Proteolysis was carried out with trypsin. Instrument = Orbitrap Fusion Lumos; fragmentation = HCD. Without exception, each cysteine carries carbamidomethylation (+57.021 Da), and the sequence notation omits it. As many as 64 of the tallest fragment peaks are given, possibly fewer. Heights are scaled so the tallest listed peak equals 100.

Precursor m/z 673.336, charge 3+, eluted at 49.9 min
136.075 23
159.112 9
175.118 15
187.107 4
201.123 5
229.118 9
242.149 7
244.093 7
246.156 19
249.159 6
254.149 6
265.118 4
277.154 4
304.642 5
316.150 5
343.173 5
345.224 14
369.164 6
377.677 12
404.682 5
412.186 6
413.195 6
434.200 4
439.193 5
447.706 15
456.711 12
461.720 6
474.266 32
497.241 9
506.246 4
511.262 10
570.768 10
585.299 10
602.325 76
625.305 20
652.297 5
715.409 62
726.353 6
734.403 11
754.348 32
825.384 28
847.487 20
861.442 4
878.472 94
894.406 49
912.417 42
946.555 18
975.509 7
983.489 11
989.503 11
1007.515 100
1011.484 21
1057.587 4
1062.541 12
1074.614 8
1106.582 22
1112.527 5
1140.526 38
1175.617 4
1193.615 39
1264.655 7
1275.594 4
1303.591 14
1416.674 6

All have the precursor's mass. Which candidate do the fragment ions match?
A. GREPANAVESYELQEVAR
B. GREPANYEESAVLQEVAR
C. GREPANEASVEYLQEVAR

C, GREPANEASVEYLQEVAR. Totals of matched b and y ions: 15 for A, 12 for B and 27 for C.

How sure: high
Ion assignments: {"imm Y": 136.075, "SV-CO internal": 159.112, "y1": 175.118, "SV internal": 187.107, "VE-CO internal": 201.123, "VE internal": 229.118, "LQ internal": 242.149, "NE internal": 244.093, "y2": 246.156, "YL-CO internal": 249.159, "YL internal": 277.154, "b6-NH3 2+": 304.642, "SVE internal": 316.150, "b3": 343.173, "y3": 345.224, "b7-NH3 2+": 369.164, "b7 2+": 377.677, "b8-NH3 2+": 404.682, "b8 2+": 413.195, "b9-H2O 2+": 447.706, "b9 2+": 456.711, "y4": 474.266, "b10-H2O 2+": 497.241, "b10 2+": 506.246, "b5": 511.262, "b11 2+": 570.768, "y5-NH3": 585.299, "y5": 602.325, "b6": 625.305, "b12 2+": 652.297, "y6": 715.409, "a7": 726.353, "b7": 754.348, "b8": 825.384, "y7-NH3": 861.442, "y7": 878.472, "b9-H2O": 894.406, "b9": 912.417, "a10": 983.489, "y8-H2O": 989.503, "y8": 1007.515, "b10": 1011.484, "y9": 1106.582, "a11": 1112.527, "b11": 1140.526, "y10": 1193.615, "y11": 1264.655, "a12": 1275.594, "b12": 1303.591, "b13": 1416.674}